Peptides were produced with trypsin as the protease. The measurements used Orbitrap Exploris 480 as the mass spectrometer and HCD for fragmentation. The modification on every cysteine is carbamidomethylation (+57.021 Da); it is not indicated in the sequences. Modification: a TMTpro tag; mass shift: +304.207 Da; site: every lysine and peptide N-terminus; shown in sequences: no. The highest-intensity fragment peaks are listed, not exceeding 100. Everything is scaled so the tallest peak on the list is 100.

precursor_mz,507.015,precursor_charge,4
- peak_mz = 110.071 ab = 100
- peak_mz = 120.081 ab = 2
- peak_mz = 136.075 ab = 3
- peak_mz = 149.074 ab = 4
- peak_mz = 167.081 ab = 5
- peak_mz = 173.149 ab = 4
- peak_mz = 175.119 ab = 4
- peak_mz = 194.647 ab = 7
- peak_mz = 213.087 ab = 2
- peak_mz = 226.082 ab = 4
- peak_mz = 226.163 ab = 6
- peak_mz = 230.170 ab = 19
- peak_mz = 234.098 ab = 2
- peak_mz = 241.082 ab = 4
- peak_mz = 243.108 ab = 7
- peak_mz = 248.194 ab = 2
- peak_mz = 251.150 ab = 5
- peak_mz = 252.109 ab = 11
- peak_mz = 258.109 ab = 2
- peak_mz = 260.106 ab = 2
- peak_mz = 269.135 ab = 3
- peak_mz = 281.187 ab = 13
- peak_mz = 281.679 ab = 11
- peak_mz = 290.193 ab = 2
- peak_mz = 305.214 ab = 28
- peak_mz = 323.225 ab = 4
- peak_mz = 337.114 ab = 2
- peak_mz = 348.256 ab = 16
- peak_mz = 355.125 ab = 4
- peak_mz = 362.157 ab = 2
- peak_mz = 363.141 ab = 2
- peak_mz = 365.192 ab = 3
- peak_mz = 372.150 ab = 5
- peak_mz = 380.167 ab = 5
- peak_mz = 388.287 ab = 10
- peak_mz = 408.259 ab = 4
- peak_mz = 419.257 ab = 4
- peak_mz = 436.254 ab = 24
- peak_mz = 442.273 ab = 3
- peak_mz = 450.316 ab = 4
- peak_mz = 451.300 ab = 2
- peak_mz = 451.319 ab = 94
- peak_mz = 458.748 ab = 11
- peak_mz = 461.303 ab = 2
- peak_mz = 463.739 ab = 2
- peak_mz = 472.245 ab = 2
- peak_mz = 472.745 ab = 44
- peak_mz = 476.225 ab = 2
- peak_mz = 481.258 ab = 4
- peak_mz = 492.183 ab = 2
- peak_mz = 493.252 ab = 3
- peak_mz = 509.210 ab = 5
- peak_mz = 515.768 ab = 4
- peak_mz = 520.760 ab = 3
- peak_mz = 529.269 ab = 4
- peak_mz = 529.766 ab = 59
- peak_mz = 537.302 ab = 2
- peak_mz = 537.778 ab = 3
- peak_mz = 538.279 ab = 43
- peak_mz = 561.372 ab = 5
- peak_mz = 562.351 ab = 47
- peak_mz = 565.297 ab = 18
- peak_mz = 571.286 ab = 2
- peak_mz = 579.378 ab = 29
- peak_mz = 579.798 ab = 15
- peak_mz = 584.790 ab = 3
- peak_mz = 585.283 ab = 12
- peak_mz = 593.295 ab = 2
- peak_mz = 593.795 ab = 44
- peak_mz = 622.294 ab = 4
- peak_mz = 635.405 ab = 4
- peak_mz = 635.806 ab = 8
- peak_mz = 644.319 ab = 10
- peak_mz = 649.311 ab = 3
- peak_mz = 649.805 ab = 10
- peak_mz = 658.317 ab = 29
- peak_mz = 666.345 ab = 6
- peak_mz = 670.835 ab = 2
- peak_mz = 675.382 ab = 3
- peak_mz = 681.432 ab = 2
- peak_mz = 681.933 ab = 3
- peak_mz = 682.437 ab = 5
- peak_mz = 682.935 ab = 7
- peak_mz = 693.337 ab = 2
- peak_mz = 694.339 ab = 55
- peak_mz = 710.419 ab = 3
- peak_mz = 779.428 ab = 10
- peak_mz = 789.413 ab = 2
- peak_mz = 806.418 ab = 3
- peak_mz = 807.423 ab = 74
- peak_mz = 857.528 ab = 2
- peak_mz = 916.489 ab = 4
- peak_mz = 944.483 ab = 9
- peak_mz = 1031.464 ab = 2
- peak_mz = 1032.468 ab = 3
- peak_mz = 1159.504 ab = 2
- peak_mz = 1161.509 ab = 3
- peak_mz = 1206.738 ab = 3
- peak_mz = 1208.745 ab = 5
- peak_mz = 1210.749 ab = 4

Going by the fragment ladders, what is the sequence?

The precursor m/z of 507.015 at charge 4+ translates to a neutral mass of 2024.031 Da.

y ladder as read from the C-terminus, with water plus a proton (19.018) as the base:
y1 451.319: +432.301 = K(+304.21)
y2 579.378: +128.059 = Q
y3 710.419: +131.041 = M
MH+ exceeds the last y ion by 1314.62, corresponding to a stretch of undetermined residues

b series, N-terminal end first, starting from the mass of a proton (1.007):
b1 436.254: +435.247 = M with the terminal +304.21
b2 565.297: +129.043 = E
b3 694.339: +129.042 = E
b4 807.423: +113.084 = L/I
b5 944.483: +137.060 = H

Joining the ladders at b 944.483 and y 710.419: 371.14 = a stretch of undetermined residues

So far the sequence reads MEELH[371.14 Da]MQK, with masses in place of the unread parts. L = Leu or Ile.

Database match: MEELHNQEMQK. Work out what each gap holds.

371.14 = NQE (calculated 371.144)
Its calculated mass is 2024.032 Da, and the precursor gives 2024.031.

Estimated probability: 0.99
Ions assigned: y(1) (451.32), y(1)^2 (226.16), y(2) (579.38), y(2)^2 (290.19), y(3) (710.42), b(1) (436.25), b(2) (565.30), b(3) (694.34), b(4) (807.42), b(5) (944.48), b(5)^2 (472.75), b(6)^2 (529.77), b(7)^2 (593.80), b(8)^2 (658.32), y(2)-H2O (561.37), y(2)-NH3 (562.35), y(2)-NH3^2 (281.68), b(4)-H2O (789.41), b(5)-H2O^2 (463.74), b(6)-H2O^2 (520.76), b(7)-H2O^2 (584.79), b(7)-NH3^2 (585.28), b(8)-H2O^2 (649.31), b(8)-NH3^2 (649.81), a(1) (408.26), a(2) (537.30), a(4) (779.43), a(5) (916.49), int NQ (243.11), int LH (251.15), int HN (252.11), int QE (258.11), int MQ (260.11), int LHN (365.19), int NQE (372.15), int HNQ (380.17), int LHNQ (493.25), int HNQE (509.21), imm. H (110.07), whole tag (305.21)